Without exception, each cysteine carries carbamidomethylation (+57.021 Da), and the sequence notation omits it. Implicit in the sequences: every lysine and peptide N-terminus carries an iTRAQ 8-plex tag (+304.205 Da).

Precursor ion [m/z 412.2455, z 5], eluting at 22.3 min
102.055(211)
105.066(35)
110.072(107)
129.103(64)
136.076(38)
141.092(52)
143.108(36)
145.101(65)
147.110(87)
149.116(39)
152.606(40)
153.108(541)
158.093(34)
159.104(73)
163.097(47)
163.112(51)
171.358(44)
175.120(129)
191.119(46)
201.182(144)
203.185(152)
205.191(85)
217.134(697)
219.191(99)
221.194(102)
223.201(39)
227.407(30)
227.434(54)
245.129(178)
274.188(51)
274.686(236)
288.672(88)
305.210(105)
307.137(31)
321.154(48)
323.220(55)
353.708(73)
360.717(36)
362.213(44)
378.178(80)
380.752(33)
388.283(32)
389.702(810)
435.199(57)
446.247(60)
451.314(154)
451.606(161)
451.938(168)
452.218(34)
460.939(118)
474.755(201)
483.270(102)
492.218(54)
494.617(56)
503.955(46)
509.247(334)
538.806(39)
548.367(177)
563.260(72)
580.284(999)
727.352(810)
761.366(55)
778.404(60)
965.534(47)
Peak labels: y1 (451.314) | y2 (548.367) | y2++ (274.686) | b2++ (288.672) | b4 (778.404) | b4++ (389.702) | b5++ (446.247) | b6++ (474.755) | b7+++ (460.939) | b8+++ (503.955) | b4-NH3 (761.366) | Imm-E (102.055) | tag ion (305.210)
Hits:
#1 RDSDLGKEPK (99%)
PTMs: only the fixed ones | Molecular formula: C68[13C]21H153N24[15N]3O27 | Theoretical neutral mass: 2056.2045 Da | Precursor error: -6.5 ppm | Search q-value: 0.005

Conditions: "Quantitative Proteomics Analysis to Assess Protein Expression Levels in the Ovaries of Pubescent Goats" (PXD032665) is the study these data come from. The sample was obtained from Capra hircus. Sample conditions: strain: Anhui white goat; material: ovary; itraq mix: prepubertal and pubertal ovaries. The digest was prepared with trypsin. Instrument for these spectra: Q Exactive HF.